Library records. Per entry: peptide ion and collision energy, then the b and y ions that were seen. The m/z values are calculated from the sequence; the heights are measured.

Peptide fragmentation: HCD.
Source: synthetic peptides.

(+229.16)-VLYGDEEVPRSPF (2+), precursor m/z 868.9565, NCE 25
BEGIN PEAKS
[263.139, 13] [y2]
[329.239, 100] [b1]
[350.171, 6] [y3]
[442.323, 55] [b2]
[603.325, 54] [y5]
[605.386, 29] [b3]
[662.407, 10] [b4]
[694.375, 46] [b10^2]
[702.393, 50] [y6]
[737.891, 39] [b11^2]
[777.434, 85] [b5]
[786.417, 51] [b12^2]
[831.436, 31] [y7]
[906.477, 16] [b6]
[960.479, 63] [y8]
[1035.520, 28] [b7]
[1132.527, 16] [y10]
[1134.588, 44] [b8]
[1295.590, 20] [y11]
[1408.674, 35] [y12]
END PEAKS

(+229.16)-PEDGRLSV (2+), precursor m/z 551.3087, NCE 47
BEGIN PEAKS
[118.086, 15] [y1]
[205.118, 35] [y2]
[318.202, 4] [y3]
[327.223, 4] [b1]
[392.711, 28] [b5^2]
[449.253, 3] [b6^2]
[456.266, 39] [b2]
[474.303, 5] [y4]
[492.769, 7] [b7^2]
[531.325, 100] [y5]
[571.292, 75] [b3]
[628.314, 29] [b4]
[646.352, 36] [y6]
[775.394, 6] [y7]
[784.415, 3] [b5]
END PEAKS

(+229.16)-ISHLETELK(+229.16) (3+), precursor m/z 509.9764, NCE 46
BEGIN PEAKS
[284.176, 22] [b3^2]
[340.718, 2] [b4^2]
[343.254, 47] [b1]
[376.276, 42] [y1]
[405.240, 3] [b5^2]
[430.286, 100] [b2]
[489.360, 27] [y2]
[567.345, 58] [b3]
[618.402, 10] [y3]
[680.429, 2] [b4]
[719.450, 10] [y4]
[809.472, 2] [b5]
[848.493, 4] [y5]
END PEAKS

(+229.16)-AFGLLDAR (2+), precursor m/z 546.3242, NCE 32
BEGIN PEAKS
[175.119, 9] [y1]
[246.156, 100] [y2]
[301.207, 9] [b1]
[361.183, 1] [y3]
[448.276, 4] [b2]
[505.297, 5] [b3]
[618.381, 14] [b4]
[644.373, 2] [y6]
[731.465, 7] [b5]
[791.441, 5] [y7]
[846.492, 75] [b6]
[917.529, 4] [b7]
END PEAKS

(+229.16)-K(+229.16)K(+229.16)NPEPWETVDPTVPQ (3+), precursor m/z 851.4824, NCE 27
BEGIN PEAKS
[147.076, 8] [y1]
[244.129, 100] [y2]
[343.198, 2] [y3]
[642.916, 2] [b5^2]
[849.003, 2] [b8^2]
[899.527, 2] [b9^2]
[949.061, 4] [b10^2]
[1006.575, 19] [b11^2]
[1105.625, 6] [b13^2]
[1155.159, 9] [b14^2]
END PEAKS

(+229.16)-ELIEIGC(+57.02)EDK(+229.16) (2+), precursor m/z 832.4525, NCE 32
BEGIN PEAKS
[359.213, 81] [b1]
[376.276, 100] [y1]
[472.297, 81] [b2]
[491.303, 22] [y2]
[585.381, 58] [b3]
[620.345, 12] [y3]
[714.424, 97] [b4]
[780.376, 14] [y4]
[827.508, 37] [b5]
[837.397, 69] [y5]
[884.529, 11] [b6]
[950.481, 39] [y6]
[1044.560, 5] [b7]
[1079.524, 37] [y7]
[1173.602, 6] [b8]
[1192.608, 23] [y8]
[1288.629, 24] [b9]
[1305.692, 17] [y9]
END PEAKS

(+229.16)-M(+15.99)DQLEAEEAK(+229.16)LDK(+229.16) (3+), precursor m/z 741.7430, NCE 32
BEGIN PEAKS
[376.276, 100] [y1]
[377.206, 11] [b1]
[481.326, 15] [y4^2]
[491.303, 24] [y2]
[492.233, 22] [b2]
[516.845, 69] [y5^2]
[581.366, 39] [y6^2]
[604.387, 27] [y3]
[620.291, 7] [b3]
[645.887, 14] [y7^2]
[681.406, 50] [y8^2]
[733.375, 9] [b4]
[745.927, 20] [y9^2]
[802.469, 23] [y10^2]
[810.421, 17] [b10^2]
[862.418, 11] [b5]
[866.498, 71] [y11^2]
[924.012, 45] [y12^2]
[924.477, 65] [b12^2]
[961.645, 6] [y4]
[1032.682, 6] [y5]
[1062.497, 8] [b7]
[1161.724, 3] [y6]
[1191.540, 9] [b8]
[1361.804, 5] [y8]
[1847.016, 3] [y12]
END PEAKS

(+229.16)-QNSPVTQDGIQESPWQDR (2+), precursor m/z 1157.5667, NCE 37
BEGIN PEAKS
[175.119, 80] [y1]
[290.146, 10] [y2]
[358.229, 92] [b1]
[418.204, 10] [y3]
[472.272, 86] [b2]
[559.304, 100] [b3]
[604.284, 6] [y4]
[656.357, 6] [b4]
[701.337, 46] [y5]
[755.425, 44] [b5]
[788.369, 60] [y6]
[856.473, 21] [b6]
[917.411, 11] [y7]
[984.531, 12] [b7]
[1045.470, 15] [y8]
[1099.558, 43] [b8]
[1156.580, 12] [b9]
[1158.554, 64] [y9]
[1215.575, 82] [y10]
[1269.664, 8] [b10]
[1330.602, 10] [y11]
[1397.722, 4] [b11]
[1458.661, 4] [y12]
[1526.765, 4] [b12]
[1559.708, 9] [y13]
[1755.830, 7] [y15]
END PEAKS

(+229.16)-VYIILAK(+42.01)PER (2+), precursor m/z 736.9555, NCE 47
BEGIN PEAKS
[175.119, 85] [y1]
[304.162, 3] [y2]
[329.239, 100] [b1]
[401.214, 32] [y3]
[491.308, 4] [y8^2]
[492.302, 85] [b2]
[571.320, 7] [y4]
[605.386, 66] [b3]
[642.357, 6] [y5]
[718.470, 34] [b4]
[755.441, 7] [y6]
[831.554, 12] [b5]
[868.525, 6] [y7]
[902.591, 3] [b6]
[981.609, 4] [y8]
[1144.672, 6] [y9]
END PEAKS